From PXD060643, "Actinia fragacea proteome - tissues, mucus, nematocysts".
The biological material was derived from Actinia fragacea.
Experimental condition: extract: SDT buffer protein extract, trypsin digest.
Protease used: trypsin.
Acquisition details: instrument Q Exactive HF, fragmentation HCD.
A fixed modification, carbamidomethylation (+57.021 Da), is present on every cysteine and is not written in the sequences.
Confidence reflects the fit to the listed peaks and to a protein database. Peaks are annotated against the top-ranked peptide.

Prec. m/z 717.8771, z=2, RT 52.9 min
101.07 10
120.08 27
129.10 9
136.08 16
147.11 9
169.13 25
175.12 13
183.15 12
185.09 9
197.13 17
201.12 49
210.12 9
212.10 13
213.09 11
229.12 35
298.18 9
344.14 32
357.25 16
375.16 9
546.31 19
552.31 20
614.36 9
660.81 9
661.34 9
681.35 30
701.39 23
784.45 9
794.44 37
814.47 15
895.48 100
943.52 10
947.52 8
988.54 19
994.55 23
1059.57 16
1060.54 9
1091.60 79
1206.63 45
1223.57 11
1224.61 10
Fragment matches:
  136.08 imm Y
  169.13 internal-PV-28
  175.12 y1
  185.09 internal-DP-28
  197.13 internal-PV
  201.12 a2
  213.09 internal-DP
  229.12 b2
  298.18 internal-PVT
  344.14 b3
  546.31 y9^2+
  552.31 y4
  681.35 y5
  794.44 y6
  895.48 y7
  994.55 y8
  1091.60 y9
  1206.63 y10
Sequences that fit:
- VEDPVTLEYITR 99%
Mods: none | Formula: C64H103N15O22 | Calculated mass: 1433.7402 Da | Precursor error: -0.4 ppm | Share of listed intensity explained: 68% | Backbone bonds with an ion: 8 of 11 | Source protein: Proteasome subunit alpha type (LOC116288513, A0A6P8HEY4)